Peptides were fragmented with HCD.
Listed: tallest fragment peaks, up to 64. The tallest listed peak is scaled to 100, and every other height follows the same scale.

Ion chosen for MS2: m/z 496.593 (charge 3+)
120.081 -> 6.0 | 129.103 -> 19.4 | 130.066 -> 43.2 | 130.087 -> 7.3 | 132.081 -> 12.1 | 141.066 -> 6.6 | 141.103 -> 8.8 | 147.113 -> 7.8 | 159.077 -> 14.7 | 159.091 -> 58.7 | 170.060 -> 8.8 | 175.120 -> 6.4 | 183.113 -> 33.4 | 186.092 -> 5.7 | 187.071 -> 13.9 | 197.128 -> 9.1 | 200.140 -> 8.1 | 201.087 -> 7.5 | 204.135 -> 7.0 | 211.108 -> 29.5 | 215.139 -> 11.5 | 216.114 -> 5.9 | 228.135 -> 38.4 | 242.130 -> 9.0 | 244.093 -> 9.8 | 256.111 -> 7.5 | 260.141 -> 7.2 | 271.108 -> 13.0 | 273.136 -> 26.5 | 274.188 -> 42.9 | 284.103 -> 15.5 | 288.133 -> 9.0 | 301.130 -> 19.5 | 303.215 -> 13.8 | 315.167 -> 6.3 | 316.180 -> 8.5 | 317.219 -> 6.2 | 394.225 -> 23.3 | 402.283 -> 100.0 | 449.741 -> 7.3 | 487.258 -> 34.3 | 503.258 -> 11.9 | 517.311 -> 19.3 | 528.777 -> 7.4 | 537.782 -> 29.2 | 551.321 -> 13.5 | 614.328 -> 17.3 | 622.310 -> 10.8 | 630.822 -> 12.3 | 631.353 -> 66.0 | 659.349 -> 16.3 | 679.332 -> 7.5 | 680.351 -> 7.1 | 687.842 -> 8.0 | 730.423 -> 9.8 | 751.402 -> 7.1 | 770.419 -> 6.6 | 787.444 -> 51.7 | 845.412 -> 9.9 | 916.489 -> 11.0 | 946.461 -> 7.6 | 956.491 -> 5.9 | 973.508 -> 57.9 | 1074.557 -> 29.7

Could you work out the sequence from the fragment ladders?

The precursor appears at m/z 496.593 with charge 3+; its neutral mass is 1486.757 Da.

The y series goes from the C-terminus, and its starting value is water plus a proton (19.018):
y1 147.113: +128.095 = K
y2 303.215: +156.102 = R
y3 402.283: +99.068 = V
y4 517.311: +115.028 = D
y5 631.353: +114.042 = N
y6 730.423: +99.070 = V
y7 787.444: +57.021 = G
y8 916.489: +129.045 = E
y9 973.508: +57.019 = G
y10 1074.557: +101.049 = T
Last y ion to MH+: 413.21 = an unresolved gap

The steps fix {413.21}TGEGVNDVRK, where a mass stands for residues that they leave open.

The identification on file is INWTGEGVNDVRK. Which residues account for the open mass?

The gap of 413.21 is INW, calculated 413.206.
The peptide's calculated mass is 1486.753 Da.

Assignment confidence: 99%
Ions assigned:
129.103 y1-H2O
130.087 y1-NH3
141.066 TG-H2O internal
147.113 y1
159.077 TG internal
159.091 imm W
187.071 GE internal
200.140 a2
211.108 b2-NH3
228.135 b2
244.093 GEG internal
260.141 WT-CO internal
273.136 NW-CO internal
288.133 WT internal
301.130 NW internal
303.215 y2
316.180 y5 2+
394.225 y7 2+
402.283 y3
449.741 y8-H2O 2+
487.258 y9 2+
517.311 y4
528.777 y10-H2O 2+
537.782 y10 2+
614.328 y5-NH3
622.310 y11-NH3 2+
630.822 y11 2+
631.353 y5
679.332 y12-NH3 2+
687.842 y12 2+
730.423 y6
770.419 y7-NH3
787.444 y7
916.489 y8
973.508 y9
1074.557 y10